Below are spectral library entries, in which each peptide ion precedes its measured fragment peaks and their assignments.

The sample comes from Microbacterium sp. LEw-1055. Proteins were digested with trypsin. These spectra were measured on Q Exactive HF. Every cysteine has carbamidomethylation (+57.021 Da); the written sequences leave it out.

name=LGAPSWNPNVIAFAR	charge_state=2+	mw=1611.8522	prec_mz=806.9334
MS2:
- [120.081, 10] "immonium F"
- [157.098, 7] "PS-CO internal"
- [159.091, 38] "immonium W"
- [167.082, 8] "PS-H2O internal"
- [171.113, 31] "b2"
- [175.119, 27] "y1"
- [185.092, 25] "PS internal"
- [212.103, 6] "NP internal"
- [213.038, 10]
- [213.062, 10]
- [213.089, 6]
- [274.188, 21]
- [311.173, 9] "PNV internal"
- [353.162, 8]
- [464.264, 11] "y4"
- [485.215, 9] "PSWN internal"
- [577.347, 8] "y5"
- [887.510, 100] "y8"
- [1001.553, 48] "y9"
- [1187.625, 20] "y10"
- [1274.667, 18] "y11"
Conf.: secure

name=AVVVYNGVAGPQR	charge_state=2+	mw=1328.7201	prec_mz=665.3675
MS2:
- [101.071, 12] "immonium Q"
- [110.071, 8]
- [124.361, 7]
- [129.102, 74]
- [130.086, 81]
- [136.076, 12] "immonium Y"
- [143.118, 59] "a2"
- [147.113, 83]
- [171.113, 100] "b2"
- [171.149, 27] "VV-CO internal"
- [175.119, 29] "y1"
- [187.144, 33]
- [199.143, 8] "VV internal"
- [212.943, 20]
- [225.161, 13]
- [226.117, 7] "PQ internal"
- [244.092, 8]
- [270.180, 59] "b3"
- [298.103, 7]
- [302.095, 7]
- [302.487, 8]
- [317.221, 10]
- [413.128, 11]
- [432.244, 13]
- [457.250, 10] "y4"
- [493.507, 7]
- [528.292, 14] "y5"
- [560.340, 10]
- [684.371, 24] "y7"
- [798.416, 21] "y8"
- [961.486, 43] "y9"
- [1012.424, 10]
- [1060.539, 28] "y10"
Conf.: secure

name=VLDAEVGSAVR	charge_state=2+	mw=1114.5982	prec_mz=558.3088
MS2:
- [84.081, 29]
- [86.091, 9]
- [86.097, 100] "immonium L/I"
- [110.072, 50]
- [120.081, 20]
- [129.103, 25]
- [136.076, 13]
- [175.120, 36] "y1"
- [185.166, 44] "a2"
- [204.133, 7]
- [212.861, 23]
- [213.160, 22] "b2"
- [328.189, 9] "b3"
- [489.278, 12] "y5"
- [588.348, 21] "y6"
- [717.384, 7] "y7"
- [788.420, 12] "y8"
- [903.456, 20] "y9"
Conf.: secure